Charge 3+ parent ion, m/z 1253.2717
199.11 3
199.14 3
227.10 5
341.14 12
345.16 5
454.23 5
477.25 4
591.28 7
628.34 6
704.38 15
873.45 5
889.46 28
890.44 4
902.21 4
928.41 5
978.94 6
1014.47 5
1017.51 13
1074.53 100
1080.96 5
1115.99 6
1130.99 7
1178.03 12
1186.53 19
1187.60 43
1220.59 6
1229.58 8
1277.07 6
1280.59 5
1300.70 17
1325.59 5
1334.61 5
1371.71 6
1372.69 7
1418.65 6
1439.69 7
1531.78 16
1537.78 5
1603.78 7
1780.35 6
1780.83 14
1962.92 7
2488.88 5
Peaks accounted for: 199.11 = internal PE-CO; 199.14 = b2; 227.10 = internal PE; 345.16 = internal C(cam)AL; 477.25 = y4; 591.28 = y5; 704.38 = y6; 889.46 = y8; 1017.51 = y9; 1074.53 = y10; 1187.60 = y11; 1220.59 = b12-H2O; 1229.58 = b22++; 1277.07 = b23-H2O++; 1300.70 = y12; 1531.78 = y14; 1780.35 = y32++; 1962.92 = y18-H2O
Candidates, best first:
  VVPEN(deam)LGLQEGTHELC(cam)YNTAC(cam)ALIGQGQLNQAMK 30%
  VVPENLGLQEGTHELC(cam)YN(deam)TAC(cam)ALIGQGQLNQAMK 25%
  VVPENLGLQ(deam)EGTHELC(cam)YNTAC(cam)ALIGQGQLNQAMK 15%
  VVPENLGLQEGTHELC(cam)YNTAC(cam)ALIGQGQLNQAMK via the M+1 peak 15%
Organism: Homo sapiens
Neutral mass: 3756.793 Da

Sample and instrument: The sample under study is from Homo sapiens. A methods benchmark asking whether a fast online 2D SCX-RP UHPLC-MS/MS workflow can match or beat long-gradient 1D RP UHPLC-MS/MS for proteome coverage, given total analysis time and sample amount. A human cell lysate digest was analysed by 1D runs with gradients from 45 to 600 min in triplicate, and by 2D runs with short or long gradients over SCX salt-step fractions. The sample: material: cell lysate tryptic digest; method: 1D RP UHPLC-MS/MS, 480 min gradient. Protease for the digest: trypsin. The peptide ions were fragmented by HCD.